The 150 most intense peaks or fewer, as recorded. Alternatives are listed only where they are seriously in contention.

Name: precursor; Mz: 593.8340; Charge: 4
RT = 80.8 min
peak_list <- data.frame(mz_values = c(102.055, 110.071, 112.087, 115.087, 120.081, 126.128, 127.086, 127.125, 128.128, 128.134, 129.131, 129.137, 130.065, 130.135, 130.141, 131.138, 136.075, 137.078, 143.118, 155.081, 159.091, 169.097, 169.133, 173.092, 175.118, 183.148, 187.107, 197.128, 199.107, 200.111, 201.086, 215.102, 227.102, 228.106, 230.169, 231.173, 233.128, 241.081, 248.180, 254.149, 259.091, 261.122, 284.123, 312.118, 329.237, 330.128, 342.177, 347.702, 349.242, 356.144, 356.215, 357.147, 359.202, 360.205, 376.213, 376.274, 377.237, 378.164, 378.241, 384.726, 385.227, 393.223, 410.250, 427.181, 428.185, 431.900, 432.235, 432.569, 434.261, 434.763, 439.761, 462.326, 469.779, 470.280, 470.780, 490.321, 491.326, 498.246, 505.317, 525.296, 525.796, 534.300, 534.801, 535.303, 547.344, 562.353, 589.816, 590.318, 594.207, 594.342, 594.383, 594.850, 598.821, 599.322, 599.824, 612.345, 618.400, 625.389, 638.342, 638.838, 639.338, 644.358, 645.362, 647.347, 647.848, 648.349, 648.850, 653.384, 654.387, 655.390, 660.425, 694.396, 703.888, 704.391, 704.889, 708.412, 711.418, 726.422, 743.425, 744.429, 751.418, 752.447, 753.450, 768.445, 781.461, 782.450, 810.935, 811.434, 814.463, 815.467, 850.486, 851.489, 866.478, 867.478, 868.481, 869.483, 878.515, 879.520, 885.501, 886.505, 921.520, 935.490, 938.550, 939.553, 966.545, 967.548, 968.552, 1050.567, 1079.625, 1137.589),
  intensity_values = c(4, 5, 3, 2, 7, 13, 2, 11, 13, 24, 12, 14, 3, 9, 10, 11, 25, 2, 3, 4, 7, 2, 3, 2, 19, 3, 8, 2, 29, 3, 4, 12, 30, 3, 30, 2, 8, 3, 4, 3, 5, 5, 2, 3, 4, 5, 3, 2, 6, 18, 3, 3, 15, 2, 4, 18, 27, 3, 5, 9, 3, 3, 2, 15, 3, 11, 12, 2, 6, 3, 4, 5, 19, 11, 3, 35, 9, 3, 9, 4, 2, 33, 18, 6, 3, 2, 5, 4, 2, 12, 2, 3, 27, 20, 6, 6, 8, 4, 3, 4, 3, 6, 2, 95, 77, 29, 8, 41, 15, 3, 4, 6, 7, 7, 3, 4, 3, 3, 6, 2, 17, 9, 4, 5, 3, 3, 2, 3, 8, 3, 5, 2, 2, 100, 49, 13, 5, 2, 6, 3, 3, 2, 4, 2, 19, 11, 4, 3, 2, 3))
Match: (tmt)-FIYVDVLPEEAVGPVRPSR
P(correct): 99%
Modified residues: a TMT 6/10/11-plex tag on the N-terminus
Chemical formula: C107[13C]4H175N26[15N]O30
Calculated monoisotopic mass: 2371.3103 Da
Precursor mass error: -1.4 ppm
Backbone bonds with an ion: 15 of 18
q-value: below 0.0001
Source protein: SAM and SH3 domain-containing protein 3 (Sash3, Q8K352)
Location: 226-244
Species: Mus musculus
Ion assignments:
E immonium 102.055
R-NH3 immonium 112.087
F immonium 120.081
reporter 126.128
int(GP-CO) 127.086
reporter 127.125
reporter 128.128
reporter 128.134
reporter 129.131
reporter 129.137
reporter 130.135
reporter 130.141
reporter 131.138
Y immonium 136.075
Y immonium+i 137.078
int(GP) 155.081
int(PV-CO) 169.133
int(EA-CO) 173.092
y1 175.118
int(VD-CO) 187.107
int(PV) 197.128
int(PE-CO) 199.107
int(PE-CO)+i 200.111
int(EA) 201.086
int(VD) 215.102
int(PE) 227.102
int(PE)+i 228.106
whole tag 230.169
whole tag+i 231.173
int(EE-H2O) 241.081
int(VGP) 254.149
int(EE) 259.091
int(EEA-H2O) 312.118
int(EEA) 330.128
y3-NH3 342.177
y6-NH3(2+) 347.702
a1 349.242
int(PEE) 356.144
y6(2+) 356.215
int(PEE)+i 357.147
y3 359.202
y3+i 360.205
y7-NH3(2+) 376.213
b1 377.237
int(YVD) 378.164
b1+i 378.241
y7(2+) 384.726
y7(2+)+i 385.227
int(GPVR) 410.250
int(PEEA) 427.181
int(PEEA)+i 428.185
y12(3+) 431.900
y12(3+)+i 432.235
y12(3+)+2i 432.569
y8(2+) 434.261
y8(2+)+i 434.763
a2 462.326
y9(2+) 469.779
y9(2+)+i 470.280
y9(2+)+2i 470.780
b2 490.321
b2+i 491.326
y10-H2O(2+) 525.296
y10-H2O(2+)+i 525.796
y10(2+) 534.300
y10(2+)+i 534.801
y10(2+)+2i 535.303
y11-H2O(2+) 589.816
y11-H2O(2+)+i 590.318
y11(2+) 598.821
y11(2+)+i 599.322
y11(2+)+2i 599.824
a3 625.389
y12-H2O(2+) 638.342
y12-NH3(2+) 638.838
y12-NH3(2+)+i 639.338
y12(2+) 647.347
y12(2+)+i 647.848
y12(2+)+2i 648.349
y12(2+)+3i 648.850
b3 653.384
b3+i 654.387
b3+2i 655.390
y6-NH3 694.396
y13(2+) 703.888
y13(2+)+i 704.391
y13(2+)+2i 704.889
y6 711.418
y7-NH3 751.418
b4 752.447
b4+i 753.450
y7 768.445
y15(2+) 810.935
y15(2+)+i 811.434
y8-NH3 850.486
y8-NH3+i 851.489
b5 867.478
b5+i 868.481
b5+2i 869.483
y9-NH3 921.520
y9 938.550
y9+i 939.553
b6 966.545
b6+i 967.548
b6+2i 968.552
y10-NH3 1050.567
b7 1079.625

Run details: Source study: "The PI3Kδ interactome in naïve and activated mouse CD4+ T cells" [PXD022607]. This one is from Mus musculus. Conditions of this sample: material: CD4+ T cell blasts; extract: streptavidin affinity purification; mixed: p110δ-AviTag vs control pull-down, unstimulated vs TCR-stimulated. The protein sample was treated with trypsin for digestion. Data were collected with HCD fragmentation on Q Exactive Plus.